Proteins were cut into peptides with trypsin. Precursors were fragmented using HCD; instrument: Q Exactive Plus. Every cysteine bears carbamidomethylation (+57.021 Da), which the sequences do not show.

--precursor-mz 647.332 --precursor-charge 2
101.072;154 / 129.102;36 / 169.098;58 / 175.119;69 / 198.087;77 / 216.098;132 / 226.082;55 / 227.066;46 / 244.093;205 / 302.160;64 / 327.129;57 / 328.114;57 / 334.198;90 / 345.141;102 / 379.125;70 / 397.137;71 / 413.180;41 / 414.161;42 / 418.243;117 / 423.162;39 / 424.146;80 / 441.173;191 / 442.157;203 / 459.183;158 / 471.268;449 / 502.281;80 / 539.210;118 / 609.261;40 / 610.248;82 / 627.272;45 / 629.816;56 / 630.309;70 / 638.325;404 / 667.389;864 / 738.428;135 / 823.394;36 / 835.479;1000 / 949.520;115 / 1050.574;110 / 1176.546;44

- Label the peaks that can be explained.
  175.12 -> y1+; 471.27 -> y4+; 667.39 -> y6+; 334.20 -> y6++; 738.43 -> y7+; 835.48 -> y8+; 418.24 -> y8++; 949.52 -> y9+; 1050.57 -> y10+; 244.09 -> b2+; 345.14 -> b3+; 459.18 -> b4+; 627.27 -> b6+; 823.39 -> b8+; 226.08 -> b2-H2O+; 227.07 -> b2-NH3+; 327.13 -> b3-H2O+; 328.11 -> b3-NH3+; 441.17 -> b4-H2O+; 442.16 -> b4-NH3+; 539.21 -> b5-NH3+; 609.26 -> b6-H2O+; 610.25 -> b6-NH3+; 101.07 -> a1+; 216.10 -> a2+; 638.33 -> parent-H2O++; 169.10 -> int. PA

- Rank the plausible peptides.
  QDTNPAPVPAQR, 0.99

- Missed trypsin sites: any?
  There are none.

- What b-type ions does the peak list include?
  b2, b3, b4, b6 and b8.

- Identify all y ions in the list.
  y1, y4, y6, y7, y8, y9 and y10.

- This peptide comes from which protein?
  Mig-6 (WBGene00097611, A0A2A6CGP6, Pristionchus pacificus), residues 1211 to 1222.